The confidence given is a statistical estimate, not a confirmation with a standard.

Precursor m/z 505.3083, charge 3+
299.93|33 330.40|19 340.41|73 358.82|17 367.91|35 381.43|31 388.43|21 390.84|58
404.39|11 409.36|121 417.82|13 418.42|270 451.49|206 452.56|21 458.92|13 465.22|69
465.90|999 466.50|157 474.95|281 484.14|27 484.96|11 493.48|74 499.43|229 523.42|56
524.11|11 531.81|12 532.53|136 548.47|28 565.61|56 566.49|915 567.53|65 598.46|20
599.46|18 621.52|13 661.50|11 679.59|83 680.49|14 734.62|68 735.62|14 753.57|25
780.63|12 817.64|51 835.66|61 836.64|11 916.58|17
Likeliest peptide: (+304.21)-AASSLTIDK(+304.21)
Conf.: 99%
Close rivals: none in contention
Modifications: a TMTpro tag on the N-terminus and a TMTpro tag on K9
Formula: C54[13C]14H118N12[15N]4O21
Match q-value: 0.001
Organism: Homo sapiens
Observed mass: 1512.903 Da
Annotation: y1 = 451.49 | y2 = 566.49 | y3 = 679.59 | y3^2 = 340.41 | y4 = 780.63 | y4^2 = 390.84 | b4 = 621.52 | b5 = 734.62 | b5^2 = 367.91 | b6 = 835.66 | b6^2 = 418.42 | b7^2 = 474.95 | b8^2 = 532.53 | y2-H2O = 548.47 | b6-H2O = 817.64 | b6-H2O^2 = 409.36 | b7-H2O^2 = 465.90 | b8-H2O^2 = 523.42 | parent-H2O^3 = 499.43 | y1+i = 452.56 | y2+i = 567.53 | y3+i = 680.49 | b5+i = 735.62 | b6+i = 836.64

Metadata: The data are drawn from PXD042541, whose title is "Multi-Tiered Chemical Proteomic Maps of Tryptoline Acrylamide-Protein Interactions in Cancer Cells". The biological material was derived from Homo sapiens. The sample: strain: Ramos; material: cells. Proteins were proteolysed with trypsin. MS2 fragmentation method: CID. Fragment masses are of low resolution, good to about 0.5 m/z.